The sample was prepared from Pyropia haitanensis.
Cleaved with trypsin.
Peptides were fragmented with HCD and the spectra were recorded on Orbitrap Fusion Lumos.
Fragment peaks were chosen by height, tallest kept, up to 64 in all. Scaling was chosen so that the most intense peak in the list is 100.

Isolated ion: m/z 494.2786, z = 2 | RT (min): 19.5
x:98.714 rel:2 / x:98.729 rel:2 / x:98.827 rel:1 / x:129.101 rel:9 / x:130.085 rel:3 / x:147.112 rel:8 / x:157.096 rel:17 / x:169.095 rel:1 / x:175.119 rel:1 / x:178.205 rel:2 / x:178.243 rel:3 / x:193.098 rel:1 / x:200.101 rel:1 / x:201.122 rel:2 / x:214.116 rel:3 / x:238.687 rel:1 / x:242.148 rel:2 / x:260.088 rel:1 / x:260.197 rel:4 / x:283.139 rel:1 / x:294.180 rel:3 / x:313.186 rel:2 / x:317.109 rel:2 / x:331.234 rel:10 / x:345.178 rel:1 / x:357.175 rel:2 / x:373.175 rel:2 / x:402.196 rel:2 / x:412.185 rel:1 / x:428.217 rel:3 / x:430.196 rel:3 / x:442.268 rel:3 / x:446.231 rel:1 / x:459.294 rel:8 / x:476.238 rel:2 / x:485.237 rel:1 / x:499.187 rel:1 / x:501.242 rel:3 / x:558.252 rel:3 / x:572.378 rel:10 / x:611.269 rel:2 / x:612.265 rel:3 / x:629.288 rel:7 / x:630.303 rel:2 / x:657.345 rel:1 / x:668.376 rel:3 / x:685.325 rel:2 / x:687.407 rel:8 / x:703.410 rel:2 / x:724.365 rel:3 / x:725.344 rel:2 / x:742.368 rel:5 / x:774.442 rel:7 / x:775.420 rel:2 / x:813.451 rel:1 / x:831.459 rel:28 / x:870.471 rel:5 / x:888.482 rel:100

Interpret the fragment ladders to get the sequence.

The neutral mass calculated from the precursor m/z 494.2786 and charge 2+ is 986.543 Da.

y series, reading in from the C-terminus, initial value water plus a proton (19.018):
y1 147.112: +128.094 = K
y2 260.197: +113.085 = L/I
y3 331.234: +71.037 = A
y4 459.294: +128.060 = Q
y5 572.378: +113.084 = L/I
y6 687.407: +115.029 = D
y7 774.442: +87.035 = S
y8 831.459: +57.017 = G
y9 888.482: +57.023 = G
Taking the last y ion from MH+ leaves 99.07 = V

b ions read from the N-terminal end; the starting point is a proton (1.007):
b? 157.096: +156.089 = a gap consistent with R, or G + V
b? 214.116: +57.020 = G

Matched peptide: VGGSDLQALK. Calculated mass: 986.540 Da. Telling L from I takes more than these masses.

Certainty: very high
Peak identities: a2 = 129.101, y1-NH3 = 130.085, y1 = 147.112, b2 = 157.096, b3 = 214.116, internal-LQ = 242.148, internal-GSD = 260.088, y2 = 260.197, b4-H2O = 283.139, internal-LQA = 313.186, internal-GGSD = 317.109, y3 = 331.234, internal-DLQ = 357.175, internal-GSDL = 373.175, internal-DLQA = 428.217, y4-NH3 = 442.268, y4 = 459.294, y5 = 572.378, y6 = 687.407, y7 = 774.442, y8-H2O = 813.451, y8 = 831.459, y9-H2O = 870.471, y9 = 888.482